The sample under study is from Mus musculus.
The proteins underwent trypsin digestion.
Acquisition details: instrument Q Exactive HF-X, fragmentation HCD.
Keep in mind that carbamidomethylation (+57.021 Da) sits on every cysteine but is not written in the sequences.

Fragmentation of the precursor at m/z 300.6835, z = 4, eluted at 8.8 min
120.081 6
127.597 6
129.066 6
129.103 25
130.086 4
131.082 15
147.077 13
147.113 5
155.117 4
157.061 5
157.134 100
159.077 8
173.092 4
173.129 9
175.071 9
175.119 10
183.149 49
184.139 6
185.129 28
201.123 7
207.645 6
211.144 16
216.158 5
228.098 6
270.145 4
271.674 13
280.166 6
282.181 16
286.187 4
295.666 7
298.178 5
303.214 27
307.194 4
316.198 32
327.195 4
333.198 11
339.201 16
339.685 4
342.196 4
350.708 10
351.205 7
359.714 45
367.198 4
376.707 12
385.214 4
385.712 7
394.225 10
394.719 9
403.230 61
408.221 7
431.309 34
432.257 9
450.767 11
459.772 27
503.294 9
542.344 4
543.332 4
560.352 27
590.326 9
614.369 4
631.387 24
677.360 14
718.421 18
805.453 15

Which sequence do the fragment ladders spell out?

Converting the precursor at m/z 300.6835 (4+) to neutral mass gives 1198.705 Da.

With water plus a proton (19.018) as the starting point, the y ladder from the C-terminus reads:
y1 147.113: +128.095 = K
y2 303.214: +156.101 = R
y3 431.309: +128.095 = K
y4 560.352: +129.043 = E
y5 631.387: +71.035 = A
y6 718.421: +87.034 = S
y7 805.453: +87.032 = S
From the final y ion to the full peptide (MH+): 394.26 = a gap (residues unknown)

Stepping through the b ions from the N-terminus, beginning from a proton (1.007):
b2 185.129: +184.122 = a gap that may be A + L/I (this step gives no order)
b3 282.181: +97.052 = P

The complement of y 805.453 lies 113.09 from b 282.181: L/I

These singly charged ions give only part of the sequence: [184.122]PLSSAEKRK. Each L may be isoleucine.

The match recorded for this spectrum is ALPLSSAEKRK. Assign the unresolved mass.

184.122 Da is AL, whose residues add up to 184.121.
Its calculated mass is 1198.703 Da, and the precursor gives 1198.705.

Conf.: 99%
Annotation: 157.134 = a2, 403.230 = y7 2+, 183.149 = LP-CO internal, 359.714 = y6 2+, 431.309 = y3, 316.198 = y5 2+, 185.129 = b2, 560.352 = y4, 459.772 = y8 2+, 303.214 = y2, 129.103 = y1-H2O, 631.387 = y5, 718.421 = y6, 339.201 = y9 3+, 282.181 = b3, 211.144 = LP internal, 805.453 = y7, 131.082 = SA-CO internal, 271.674 = y4-H2O 2+, 147.077 = SS-CO internal, 450.767 = y8-H2O 2+, 350.708 = y6-H2O 2+, 394.225 = y7-H2O 2+, 394.719 = y7-NH3 2+, 173.129 = LS-CO internal, 175.071 = SS internal, 159.077 = SA internal, 351.205 = y6-NH3 2+, 201.123 = LS internal, 207.645 = y3-NH3 2+, 280.166 = PLS-H2O internal, 157.061 = SS-H2O internal, 147.113 = y1, 216.158 = y3 2+, 298.178 = PLS internal, 542.344 = y4-H2O, 307.194 = y5-H2O 2+, 286.187 = y2-NH3, 614.369 = y5-NH3, 130.086 = y1-NH3